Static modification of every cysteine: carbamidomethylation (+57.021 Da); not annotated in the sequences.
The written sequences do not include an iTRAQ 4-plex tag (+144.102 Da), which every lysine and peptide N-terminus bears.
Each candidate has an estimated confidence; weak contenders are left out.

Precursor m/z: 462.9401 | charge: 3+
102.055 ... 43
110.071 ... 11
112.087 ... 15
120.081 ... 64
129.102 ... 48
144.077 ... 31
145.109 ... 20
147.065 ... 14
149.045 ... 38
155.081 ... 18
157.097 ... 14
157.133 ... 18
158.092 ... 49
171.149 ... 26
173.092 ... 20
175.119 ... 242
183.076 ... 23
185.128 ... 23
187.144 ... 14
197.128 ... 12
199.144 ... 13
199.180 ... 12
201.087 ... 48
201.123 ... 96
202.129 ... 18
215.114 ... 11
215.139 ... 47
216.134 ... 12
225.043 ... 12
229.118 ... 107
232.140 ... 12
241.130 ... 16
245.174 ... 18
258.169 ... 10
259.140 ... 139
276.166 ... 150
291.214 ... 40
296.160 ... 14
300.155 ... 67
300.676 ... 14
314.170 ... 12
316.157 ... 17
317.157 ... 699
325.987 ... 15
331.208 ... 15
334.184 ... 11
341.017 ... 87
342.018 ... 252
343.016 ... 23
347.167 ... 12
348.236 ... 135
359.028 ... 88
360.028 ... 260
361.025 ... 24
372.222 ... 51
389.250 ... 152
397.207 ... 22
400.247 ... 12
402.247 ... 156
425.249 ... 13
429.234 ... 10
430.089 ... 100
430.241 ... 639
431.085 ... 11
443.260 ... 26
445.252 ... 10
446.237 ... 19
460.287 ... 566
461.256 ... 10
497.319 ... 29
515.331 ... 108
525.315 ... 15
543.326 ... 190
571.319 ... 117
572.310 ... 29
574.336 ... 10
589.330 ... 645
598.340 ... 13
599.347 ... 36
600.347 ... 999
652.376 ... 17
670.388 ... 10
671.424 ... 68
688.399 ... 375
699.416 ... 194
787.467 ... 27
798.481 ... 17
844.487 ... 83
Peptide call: GDLIGVVEALTR
P(correct): 99%
Modified residues: only the fixed ones; Molecular formula: C58[13C]3H107N16[15N]O19; Precursor mass error: -1.1 ppm; Explained intensity: 80%; Bonds covered: 11 of 11; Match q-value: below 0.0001; Protein: Patatin-like phospholipase domain-containing protein 6 (Pnpla6, Q3TRM4); Residues: 675-686; Protein's organism: Mus musculus; Order not fixed by the main ion series: none
Assignments:
  175.119 y1
  276.166 y2
  389.250 y3
  460.287 y4
  589.330 y5
  688.399 y6
  787.467 y7
  844.487 y8
  202.129 b1
  317.157 b2
  430.241 b3
  543.326 b4
  600.347 b5
  699.416 b6
  798.481 b7
  158.092 y1-NH3
  259.140 y2-NH3
  372.222 y3-NH3
  443.260 y4-NH3
  571.319 y5-H2O
  670.388 y6-H2O
  525.315 b4-H2O
  402.247 a3
  515.331 a4
  671.424 a6
  129.102 int GV-CO
  157.097 int GV
  157.133 int AL-CO
  171.149 int VV-CO
  173.092 int EA-CO
  183.076 int EA-H2O
  185.128 int AL
  187.144 int LT-CO
  197.128 int LT-H2O
  199.144 int VV
  201.087 int EA
  201.123 int DL-CO
  215.139 int LT
  229.118 int DL
  296.160 int EAL-H2O
  300.155 int VEA
  314.170 int EAL
  102.055 immonium E
  112.087 immonium R-NH3
  145.109 cleaved tag

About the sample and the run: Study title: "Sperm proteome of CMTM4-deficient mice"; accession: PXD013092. Organism of origin: Mus musculus. The sample: material: sperm; itraq mix: Cmtm4 knockout and wild type. Digestion: trypsin. Which instrument? Q Exactive.